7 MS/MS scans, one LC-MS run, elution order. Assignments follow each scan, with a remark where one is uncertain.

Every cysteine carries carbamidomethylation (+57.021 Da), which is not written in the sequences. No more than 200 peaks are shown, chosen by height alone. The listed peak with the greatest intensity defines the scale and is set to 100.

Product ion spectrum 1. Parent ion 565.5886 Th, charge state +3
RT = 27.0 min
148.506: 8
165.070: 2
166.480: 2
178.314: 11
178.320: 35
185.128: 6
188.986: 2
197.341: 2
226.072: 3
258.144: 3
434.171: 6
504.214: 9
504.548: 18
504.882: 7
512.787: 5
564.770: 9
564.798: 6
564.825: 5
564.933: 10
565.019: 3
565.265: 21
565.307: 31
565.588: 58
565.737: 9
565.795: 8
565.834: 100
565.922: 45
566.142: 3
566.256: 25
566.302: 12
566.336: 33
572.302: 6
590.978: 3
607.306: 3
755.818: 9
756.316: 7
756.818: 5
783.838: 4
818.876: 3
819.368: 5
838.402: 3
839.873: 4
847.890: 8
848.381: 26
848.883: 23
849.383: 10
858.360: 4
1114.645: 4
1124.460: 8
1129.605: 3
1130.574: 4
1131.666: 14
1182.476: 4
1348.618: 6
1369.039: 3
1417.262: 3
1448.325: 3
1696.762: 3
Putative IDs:
#1 LAPSEGEHTYM[Oxidation]VCGK (prob. 80%)
Peak identities: 185.128 b2+, 504.214 y13+++, 565.588 precursor+++, 572.302 c6+, 755.818 y13++, 756.316 y13++ isotope, 756.818 y13++ 2nd isotope, 858.360 z7+, 1124.460 z9+, 1348.618 c12+

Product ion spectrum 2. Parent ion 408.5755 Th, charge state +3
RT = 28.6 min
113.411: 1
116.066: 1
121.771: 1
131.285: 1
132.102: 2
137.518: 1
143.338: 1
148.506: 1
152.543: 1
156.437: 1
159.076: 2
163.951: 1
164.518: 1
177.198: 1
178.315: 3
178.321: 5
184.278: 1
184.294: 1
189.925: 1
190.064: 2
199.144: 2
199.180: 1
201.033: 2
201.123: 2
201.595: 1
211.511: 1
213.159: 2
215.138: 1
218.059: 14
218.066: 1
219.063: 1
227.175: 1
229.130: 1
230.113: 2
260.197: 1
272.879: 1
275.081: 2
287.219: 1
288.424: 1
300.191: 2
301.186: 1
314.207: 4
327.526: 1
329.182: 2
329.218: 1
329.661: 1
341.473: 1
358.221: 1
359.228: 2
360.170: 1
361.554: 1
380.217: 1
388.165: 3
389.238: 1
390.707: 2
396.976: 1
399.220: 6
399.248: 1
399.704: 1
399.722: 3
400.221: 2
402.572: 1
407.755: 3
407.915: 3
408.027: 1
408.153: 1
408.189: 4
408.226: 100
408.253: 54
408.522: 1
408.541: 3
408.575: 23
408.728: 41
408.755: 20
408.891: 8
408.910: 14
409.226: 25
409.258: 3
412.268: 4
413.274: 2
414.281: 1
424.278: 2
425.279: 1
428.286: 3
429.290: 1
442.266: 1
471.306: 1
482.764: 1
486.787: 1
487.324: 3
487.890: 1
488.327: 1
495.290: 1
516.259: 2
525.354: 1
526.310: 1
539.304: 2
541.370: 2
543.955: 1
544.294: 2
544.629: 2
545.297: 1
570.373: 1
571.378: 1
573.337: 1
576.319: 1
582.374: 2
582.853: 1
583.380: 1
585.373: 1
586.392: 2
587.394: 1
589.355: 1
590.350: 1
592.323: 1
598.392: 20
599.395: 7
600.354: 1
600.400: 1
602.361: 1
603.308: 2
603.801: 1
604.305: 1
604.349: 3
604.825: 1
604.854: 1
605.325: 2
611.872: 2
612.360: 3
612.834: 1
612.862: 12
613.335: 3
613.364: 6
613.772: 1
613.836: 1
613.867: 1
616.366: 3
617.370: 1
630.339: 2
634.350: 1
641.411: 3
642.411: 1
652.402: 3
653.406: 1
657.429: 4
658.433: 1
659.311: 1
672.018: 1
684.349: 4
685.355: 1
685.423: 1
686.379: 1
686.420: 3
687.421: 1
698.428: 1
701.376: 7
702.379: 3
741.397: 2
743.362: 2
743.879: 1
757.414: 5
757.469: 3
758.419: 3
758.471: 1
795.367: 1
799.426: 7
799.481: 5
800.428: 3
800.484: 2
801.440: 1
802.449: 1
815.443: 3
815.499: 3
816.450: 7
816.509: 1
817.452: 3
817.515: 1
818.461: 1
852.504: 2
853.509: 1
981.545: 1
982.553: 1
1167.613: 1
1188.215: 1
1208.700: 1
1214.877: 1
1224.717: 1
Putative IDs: no reliable match
Some peaks fit a peptide that may have been co-isolated: GCGIKPAL/2 at m/z 408.23, with 132.102 y1+, 218.059 b2+, 275.081 b3+, 300.191 y3+, 388.165 b4+, 428.286 y4+, 516.259 b5+, 541.370 y5+, 598.392 y6+, 684.349 b7+, 758.419 y7+

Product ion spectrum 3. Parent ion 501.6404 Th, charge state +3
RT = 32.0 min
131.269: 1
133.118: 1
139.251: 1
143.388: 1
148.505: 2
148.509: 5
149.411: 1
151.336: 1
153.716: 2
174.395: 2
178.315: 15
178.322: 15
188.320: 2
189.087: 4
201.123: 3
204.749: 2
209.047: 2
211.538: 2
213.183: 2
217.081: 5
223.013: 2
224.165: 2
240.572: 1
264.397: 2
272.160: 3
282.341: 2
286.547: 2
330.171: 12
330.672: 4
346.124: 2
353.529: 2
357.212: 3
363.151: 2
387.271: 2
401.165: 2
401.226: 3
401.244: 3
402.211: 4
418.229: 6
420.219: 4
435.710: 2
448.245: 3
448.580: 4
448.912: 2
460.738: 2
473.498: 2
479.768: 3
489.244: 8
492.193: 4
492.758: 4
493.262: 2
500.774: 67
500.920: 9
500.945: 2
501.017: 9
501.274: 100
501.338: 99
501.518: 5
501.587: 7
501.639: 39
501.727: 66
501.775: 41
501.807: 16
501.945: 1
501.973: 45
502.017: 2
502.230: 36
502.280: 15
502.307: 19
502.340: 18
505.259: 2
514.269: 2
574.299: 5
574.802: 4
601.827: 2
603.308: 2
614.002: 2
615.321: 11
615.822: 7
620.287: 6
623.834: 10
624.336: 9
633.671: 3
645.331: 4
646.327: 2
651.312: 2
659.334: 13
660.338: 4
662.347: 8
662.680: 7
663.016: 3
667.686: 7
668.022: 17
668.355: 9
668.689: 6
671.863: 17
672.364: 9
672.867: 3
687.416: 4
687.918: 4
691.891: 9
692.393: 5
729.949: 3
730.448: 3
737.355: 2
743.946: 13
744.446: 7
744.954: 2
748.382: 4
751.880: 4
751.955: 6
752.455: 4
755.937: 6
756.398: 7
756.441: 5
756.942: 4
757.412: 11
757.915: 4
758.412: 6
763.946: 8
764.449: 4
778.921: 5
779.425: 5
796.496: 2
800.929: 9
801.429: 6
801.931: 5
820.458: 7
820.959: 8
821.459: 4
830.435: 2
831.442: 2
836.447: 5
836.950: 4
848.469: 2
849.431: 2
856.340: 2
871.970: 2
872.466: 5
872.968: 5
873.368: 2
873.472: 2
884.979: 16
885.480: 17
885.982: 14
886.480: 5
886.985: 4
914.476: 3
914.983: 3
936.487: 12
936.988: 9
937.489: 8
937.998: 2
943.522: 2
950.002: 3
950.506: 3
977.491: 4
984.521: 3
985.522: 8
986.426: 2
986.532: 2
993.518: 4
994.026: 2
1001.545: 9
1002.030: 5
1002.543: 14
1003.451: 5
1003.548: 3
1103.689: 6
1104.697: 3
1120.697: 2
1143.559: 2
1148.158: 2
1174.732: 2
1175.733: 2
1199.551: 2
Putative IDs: no reliable match

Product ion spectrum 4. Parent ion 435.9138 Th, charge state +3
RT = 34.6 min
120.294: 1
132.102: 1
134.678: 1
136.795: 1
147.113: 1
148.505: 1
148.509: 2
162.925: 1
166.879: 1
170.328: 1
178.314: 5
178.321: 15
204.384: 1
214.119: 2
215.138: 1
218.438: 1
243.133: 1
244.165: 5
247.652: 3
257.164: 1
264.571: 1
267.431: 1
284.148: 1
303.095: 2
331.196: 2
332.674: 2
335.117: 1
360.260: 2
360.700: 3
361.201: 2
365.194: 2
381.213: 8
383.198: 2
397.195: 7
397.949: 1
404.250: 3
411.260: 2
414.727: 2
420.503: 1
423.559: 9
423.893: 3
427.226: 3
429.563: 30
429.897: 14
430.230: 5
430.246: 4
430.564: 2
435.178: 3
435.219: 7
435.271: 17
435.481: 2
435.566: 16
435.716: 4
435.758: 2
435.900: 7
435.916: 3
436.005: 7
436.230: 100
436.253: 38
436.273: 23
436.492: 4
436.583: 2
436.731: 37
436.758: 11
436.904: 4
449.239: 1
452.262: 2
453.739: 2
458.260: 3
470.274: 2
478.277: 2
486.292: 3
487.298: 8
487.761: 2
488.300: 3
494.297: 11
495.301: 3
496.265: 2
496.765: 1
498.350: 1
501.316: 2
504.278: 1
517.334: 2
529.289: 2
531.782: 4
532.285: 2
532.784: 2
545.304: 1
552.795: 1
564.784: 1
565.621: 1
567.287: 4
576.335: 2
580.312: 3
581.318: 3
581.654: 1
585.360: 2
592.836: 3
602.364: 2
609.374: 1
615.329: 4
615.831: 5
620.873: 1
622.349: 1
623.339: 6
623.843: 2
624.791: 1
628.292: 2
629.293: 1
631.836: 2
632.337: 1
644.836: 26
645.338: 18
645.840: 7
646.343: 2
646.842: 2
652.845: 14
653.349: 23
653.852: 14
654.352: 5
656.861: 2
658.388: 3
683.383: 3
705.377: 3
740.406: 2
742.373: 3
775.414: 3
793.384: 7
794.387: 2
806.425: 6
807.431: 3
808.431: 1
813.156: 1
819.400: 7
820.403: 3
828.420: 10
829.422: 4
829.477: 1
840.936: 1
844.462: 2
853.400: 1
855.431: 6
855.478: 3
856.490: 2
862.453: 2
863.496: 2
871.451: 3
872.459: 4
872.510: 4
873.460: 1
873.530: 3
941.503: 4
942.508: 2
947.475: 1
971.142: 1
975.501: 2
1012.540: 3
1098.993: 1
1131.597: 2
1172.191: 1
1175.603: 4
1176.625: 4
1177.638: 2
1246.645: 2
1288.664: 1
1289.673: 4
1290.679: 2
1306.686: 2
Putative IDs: no peptide assigned

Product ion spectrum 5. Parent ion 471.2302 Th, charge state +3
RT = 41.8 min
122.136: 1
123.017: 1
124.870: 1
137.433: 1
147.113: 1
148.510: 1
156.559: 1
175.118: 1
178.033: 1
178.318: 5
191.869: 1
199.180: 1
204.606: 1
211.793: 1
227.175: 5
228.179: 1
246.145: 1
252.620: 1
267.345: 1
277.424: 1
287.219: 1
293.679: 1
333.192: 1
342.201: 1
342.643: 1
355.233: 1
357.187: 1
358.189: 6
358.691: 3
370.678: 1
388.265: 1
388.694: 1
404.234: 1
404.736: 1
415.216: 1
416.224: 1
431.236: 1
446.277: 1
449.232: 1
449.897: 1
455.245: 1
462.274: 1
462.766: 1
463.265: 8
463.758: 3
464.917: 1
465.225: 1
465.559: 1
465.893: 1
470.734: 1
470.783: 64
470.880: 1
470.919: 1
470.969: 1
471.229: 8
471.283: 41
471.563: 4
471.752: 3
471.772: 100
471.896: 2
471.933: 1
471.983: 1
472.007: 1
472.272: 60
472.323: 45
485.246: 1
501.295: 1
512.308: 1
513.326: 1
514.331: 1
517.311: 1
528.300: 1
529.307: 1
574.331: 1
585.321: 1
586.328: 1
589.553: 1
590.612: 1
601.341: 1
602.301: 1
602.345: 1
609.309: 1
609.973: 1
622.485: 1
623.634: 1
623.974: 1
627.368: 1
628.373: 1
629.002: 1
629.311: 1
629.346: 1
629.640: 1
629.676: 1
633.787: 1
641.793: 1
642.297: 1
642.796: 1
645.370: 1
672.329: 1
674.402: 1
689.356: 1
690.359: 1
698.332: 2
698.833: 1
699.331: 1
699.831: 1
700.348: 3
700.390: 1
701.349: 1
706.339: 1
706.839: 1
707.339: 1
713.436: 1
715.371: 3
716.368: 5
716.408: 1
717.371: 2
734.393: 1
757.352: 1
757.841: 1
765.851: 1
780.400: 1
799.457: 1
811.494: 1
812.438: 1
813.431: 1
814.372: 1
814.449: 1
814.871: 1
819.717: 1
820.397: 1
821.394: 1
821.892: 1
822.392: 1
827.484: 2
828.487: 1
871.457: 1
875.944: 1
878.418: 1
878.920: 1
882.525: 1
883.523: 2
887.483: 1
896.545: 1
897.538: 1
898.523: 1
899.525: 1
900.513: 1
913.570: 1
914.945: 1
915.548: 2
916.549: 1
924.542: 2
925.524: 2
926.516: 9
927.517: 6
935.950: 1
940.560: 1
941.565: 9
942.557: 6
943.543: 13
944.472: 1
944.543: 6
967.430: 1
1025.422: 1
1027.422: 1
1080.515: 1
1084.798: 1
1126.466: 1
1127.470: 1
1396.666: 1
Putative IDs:
#1 LRTEGDMM[Oxidation]LAMK (prob. 90%)
Chemical formula: C57H102N16O19S3; Explained intensity: 6%; Order taken from the database: L1-R2, A10-M11
Peak identities: 147.113 y1+, 287.219 c2+, 370.678 y6++, 388.265 c3+, 449.897 precursor-CH4SO+++, 462.274 y4+, 465.225 precursor-H2O+++, 465.559 precursor-H2O+++ isotope, 465.893 precursor-H2O+++ 2nd isotope, 471.229 precursor+++, 471.563 precursor+++ isotope, 471.896 precursor+++ 2nd isotope, 517.311 c4+, 574.331 c5+, 609.309 y5+, 672.329 b6+, 706.339 precursor++, 706.839 precursor++ isotope, 707.339 precursor++ 2nd isotope, 820.397 c7+, 821.394 c7+ isotope, 822.392 c7+ 2nd isotope, 967.430 c8+, 1025.422 z9+, 1080.515 c9+, 1126.466 z10+, 1127.470 z10+H+

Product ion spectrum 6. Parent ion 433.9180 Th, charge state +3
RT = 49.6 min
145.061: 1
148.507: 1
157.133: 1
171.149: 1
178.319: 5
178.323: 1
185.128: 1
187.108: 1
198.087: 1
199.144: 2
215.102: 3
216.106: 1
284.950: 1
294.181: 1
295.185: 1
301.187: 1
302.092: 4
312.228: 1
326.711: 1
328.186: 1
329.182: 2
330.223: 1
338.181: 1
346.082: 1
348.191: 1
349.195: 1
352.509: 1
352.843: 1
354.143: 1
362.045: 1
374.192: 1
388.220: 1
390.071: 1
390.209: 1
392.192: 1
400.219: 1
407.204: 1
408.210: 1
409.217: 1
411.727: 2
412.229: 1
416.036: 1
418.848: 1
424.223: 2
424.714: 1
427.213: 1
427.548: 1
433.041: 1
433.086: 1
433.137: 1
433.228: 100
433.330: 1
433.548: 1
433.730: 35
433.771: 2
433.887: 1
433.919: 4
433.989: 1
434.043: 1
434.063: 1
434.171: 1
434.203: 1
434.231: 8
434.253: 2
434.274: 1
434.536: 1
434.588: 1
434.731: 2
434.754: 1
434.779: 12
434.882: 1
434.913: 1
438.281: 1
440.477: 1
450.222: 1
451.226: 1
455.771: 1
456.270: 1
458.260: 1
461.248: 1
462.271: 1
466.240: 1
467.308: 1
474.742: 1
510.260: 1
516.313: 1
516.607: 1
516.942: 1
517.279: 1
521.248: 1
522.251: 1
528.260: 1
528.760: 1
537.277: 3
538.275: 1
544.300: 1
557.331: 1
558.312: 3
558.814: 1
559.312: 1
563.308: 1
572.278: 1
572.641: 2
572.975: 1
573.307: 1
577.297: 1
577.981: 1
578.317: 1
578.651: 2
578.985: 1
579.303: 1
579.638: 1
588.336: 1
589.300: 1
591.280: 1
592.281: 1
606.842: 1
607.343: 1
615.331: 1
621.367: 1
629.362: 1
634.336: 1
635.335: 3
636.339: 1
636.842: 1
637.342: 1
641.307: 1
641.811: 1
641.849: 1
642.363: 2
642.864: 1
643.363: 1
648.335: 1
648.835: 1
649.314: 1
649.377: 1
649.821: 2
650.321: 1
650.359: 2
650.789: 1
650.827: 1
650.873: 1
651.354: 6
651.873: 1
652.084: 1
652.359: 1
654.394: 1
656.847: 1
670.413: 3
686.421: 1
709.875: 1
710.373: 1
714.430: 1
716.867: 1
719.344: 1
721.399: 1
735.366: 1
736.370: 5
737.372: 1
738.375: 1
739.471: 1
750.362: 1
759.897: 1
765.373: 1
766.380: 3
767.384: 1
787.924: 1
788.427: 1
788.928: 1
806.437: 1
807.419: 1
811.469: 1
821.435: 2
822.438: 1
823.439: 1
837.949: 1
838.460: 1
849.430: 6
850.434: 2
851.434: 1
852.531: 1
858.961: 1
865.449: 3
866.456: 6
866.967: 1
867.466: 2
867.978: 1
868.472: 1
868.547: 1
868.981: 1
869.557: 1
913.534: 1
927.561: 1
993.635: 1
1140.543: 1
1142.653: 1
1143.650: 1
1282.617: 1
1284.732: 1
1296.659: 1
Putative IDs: no confident match

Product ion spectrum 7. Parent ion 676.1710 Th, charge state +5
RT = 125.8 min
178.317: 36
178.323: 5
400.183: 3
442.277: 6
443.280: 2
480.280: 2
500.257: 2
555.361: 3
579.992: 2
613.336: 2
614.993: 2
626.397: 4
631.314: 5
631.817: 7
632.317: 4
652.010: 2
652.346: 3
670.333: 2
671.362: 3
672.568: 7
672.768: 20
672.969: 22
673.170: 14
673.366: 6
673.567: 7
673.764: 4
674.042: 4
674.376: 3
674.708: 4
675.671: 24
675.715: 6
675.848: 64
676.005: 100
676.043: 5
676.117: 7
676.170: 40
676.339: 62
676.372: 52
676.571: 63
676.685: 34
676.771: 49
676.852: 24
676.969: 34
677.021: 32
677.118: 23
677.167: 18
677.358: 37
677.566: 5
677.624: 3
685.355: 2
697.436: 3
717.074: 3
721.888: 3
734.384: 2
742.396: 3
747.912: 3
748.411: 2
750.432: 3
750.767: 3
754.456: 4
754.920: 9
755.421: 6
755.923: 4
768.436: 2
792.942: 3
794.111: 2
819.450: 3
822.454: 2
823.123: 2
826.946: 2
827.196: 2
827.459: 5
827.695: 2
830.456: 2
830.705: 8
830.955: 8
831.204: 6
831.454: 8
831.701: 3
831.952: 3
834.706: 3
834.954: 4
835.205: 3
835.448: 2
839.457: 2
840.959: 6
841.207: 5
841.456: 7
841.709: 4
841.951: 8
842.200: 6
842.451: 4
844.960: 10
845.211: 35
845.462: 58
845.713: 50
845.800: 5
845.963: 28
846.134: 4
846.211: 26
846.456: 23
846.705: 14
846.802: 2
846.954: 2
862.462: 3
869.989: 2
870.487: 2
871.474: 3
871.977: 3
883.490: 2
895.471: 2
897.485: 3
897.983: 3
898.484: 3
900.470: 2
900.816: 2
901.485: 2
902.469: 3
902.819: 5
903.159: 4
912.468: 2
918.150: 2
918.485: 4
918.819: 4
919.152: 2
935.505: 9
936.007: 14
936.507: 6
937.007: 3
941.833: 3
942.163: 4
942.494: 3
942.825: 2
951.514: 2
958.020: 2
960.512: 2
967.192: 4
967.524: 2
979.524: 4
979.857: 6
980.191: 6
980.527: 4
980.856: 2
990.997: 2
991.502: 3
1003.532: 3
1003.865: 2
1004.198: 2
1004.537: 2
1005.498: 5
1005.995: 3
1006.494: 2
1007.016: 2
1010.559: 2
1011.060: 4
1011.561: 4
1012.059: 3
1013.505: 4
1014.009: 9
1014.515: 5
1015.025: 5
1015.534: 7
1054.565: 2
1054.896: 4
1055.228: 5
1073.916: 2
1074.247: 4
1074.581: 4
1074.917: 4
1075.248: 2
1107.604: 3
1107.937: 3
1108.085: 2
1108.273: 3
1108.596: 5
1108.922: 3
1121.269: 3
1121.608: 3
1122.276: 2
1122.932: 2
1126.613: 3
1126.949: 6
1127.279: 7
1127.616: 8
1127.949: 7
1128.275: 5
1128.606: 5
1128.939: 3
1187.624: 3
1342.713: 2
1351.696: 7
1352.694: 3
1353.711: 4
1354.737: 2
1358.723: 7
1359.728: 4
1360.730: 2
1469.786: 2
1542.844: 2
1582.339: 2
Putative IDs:
#1 KAGPALAAGCTMVIKPASQTPFSALALVELAHR (prob. 99%)
Chemical formula: C150H250N42O42S2; Explained intensity: 39%; Order taken from the database: K1-A2, G3-A5, M12-V13, P16-A17, P21-E29, L30-H32
Peak identities: 442.277 c5+, 443.280 c5+ isotope, 480.280 z4+, 555.361 c6+, 626.397 c7+, 652.010 b20+++, 652.346 b20+++ isotope, 672.568 precursor-H2O^5, 672.768 precursor-NH3^5, 672.969 precursor-NH3^5 isotope, 673.170 precursor-NH3^5 2nd isotope, 673.366 precursor-NH3^5 3rd isotope, 674.042 z19+++, 674.376 z19+++ isotope, 674.708 z19+++ 2nd isotope, 676.170 precursor^5, 676.372 precursor^5 isotope, 676.571 precursor^5 2nd isotope, 676.771 precursor^5 3rd isotope, 697.436 c8+, 717.074 y20+++, 754.456 c9+, 754.920 z14++, 755.421 z14++ isotope, 755.923 z14++ 2nd isotope, 819.450 b17++, 827.459 y23+++, 844.960 precursor++++, 845.211 precursor++++ isotope, 845.462 precursor++++ 2nd isotope, 845.713 precursor++++ 3rd isotope, 862.462 z16++, 871.474 c18++, 871.977 c18++ isotope, 897.485 y17-NH3++, 897.983 y17-NH3++ isotope, 898.484 y17-NH3++ 2nd isotope, 918.485 b19-NH3++, 935.505 c19++, 936.007 c19++ isotope, 936.507 c19++ 2nd isotope, 937.007 c19++ 3rd isotope, 941.833 z27+++, 942.163 z27+++ isotope, 942.494 z27+++ 2nd isotope, 942.825 z27+++ 3rd isotope, 979.524 z28+++, 979.857 z28+++ isotope, 980.191 z28+++ 2nd isotope, 980.527 z28+++ 3rd isotope, 1010.559 z19++, 1011.060 z19++ isotope, 1011.561 z19++ 2nd isotope, 1012.059 z19++ 3rd isotope, 1015.534 c11+, 1054.565 z31+++, 1054.896 z31+++ isotope, 1055.228 z31+++ 2nd isotope, 1073.916 c32+++, 1074.247 c32+++ isotope, 1074.581 c32+++ 2nd isotope, 1074.917 c32+++ 3rd isotope, 1358.723 c14+, 1359.728 c14+ isotope, 1360.730 c14+ 2nd isotope, 1469.786 b15+

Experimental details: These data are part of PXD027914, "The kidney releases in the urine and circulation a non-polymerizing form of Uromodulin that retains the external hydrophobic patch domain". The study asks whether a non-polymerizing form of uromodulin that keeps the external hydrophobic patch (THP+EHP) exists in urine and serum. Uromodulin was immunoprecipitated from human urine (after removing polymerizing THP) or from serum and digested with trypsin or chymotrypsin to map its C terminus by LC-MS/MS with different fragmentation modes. Digestion: trypsin. Peptide fragmentation: EThcD.